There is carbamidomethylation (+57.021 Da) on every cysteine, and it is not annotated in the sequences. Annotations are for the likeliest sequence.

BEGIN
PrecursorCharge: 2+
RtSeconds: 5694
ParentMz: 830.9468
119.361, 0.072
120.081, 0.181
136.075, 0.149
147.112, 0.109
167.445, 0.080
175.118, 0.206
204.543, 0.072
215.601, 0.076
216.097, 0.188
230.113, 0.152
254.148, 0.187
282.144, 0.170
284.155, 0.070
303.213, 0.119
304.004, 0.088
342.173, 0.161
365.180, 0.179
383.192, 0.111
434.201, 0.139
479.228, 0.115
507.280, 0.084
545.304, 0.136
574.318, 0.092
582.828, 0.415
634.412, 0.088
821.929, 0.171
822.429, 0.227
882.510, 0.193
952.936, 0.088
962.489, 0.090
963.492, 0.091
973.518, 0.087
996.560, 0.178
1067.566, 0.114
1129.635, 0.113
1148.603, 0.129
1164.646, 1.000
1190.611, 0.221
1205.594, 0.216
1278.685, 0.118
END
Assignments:
m/z 175.118: y1 +R
m/z 303.213: y2 +K
m/z 882.510: y7
m/z 996.560: y8 +N
m/z 1164.646: y10 +PA
m/z 582.828: y10^2
m/z 1278.685: y11 +N
m/z 282.144: b3 +[Gln->pyro-Glu]-QAV
m/z 383.192: b4 +T
m/z 574.318: y10-17^2
m/z 365.180: b4-18
m/z 479.228: b5-18
m/z 254.148: a3
m/z 821.929: prec-18^2
m/z 822.429: prec-17^2
m/z 216.097: internal TN
m/z 434.201: internal ANTF
m/z 120.081: imm(F)
Putative peptide: [Gln->pyro-Glu]-QAVTNPANTFFAIKR
Posterior probability: 0.99
Modified residues: cyclisation to pyroglutamate on the N-terminus
Monoisotopic mass: 1659.8733 Da
Matched intensity: 62%
Cleavages seen: 7 of 14
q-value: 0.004
Neutral mass: 1659.879 Da
Order not shown by the fragments: Q1-V3, P6-A7, T9-I13

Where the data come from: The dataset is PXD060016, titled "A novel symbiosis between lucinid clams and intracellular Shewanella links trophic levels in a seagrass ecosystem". Metaproteomic study of gill tissue from the lucinid clam Loripes orbiculatus collected in intertidal seagrass meadows at two sites, characterising the sulfur-oxidizing symbiont and a novel intracellular Shewanella symbiont. Twenty specimens (10 per site) were analysed. enzyme=trypsin. Spectra were acquired by HCD fragmentation; the instrument was Q Exactive HF.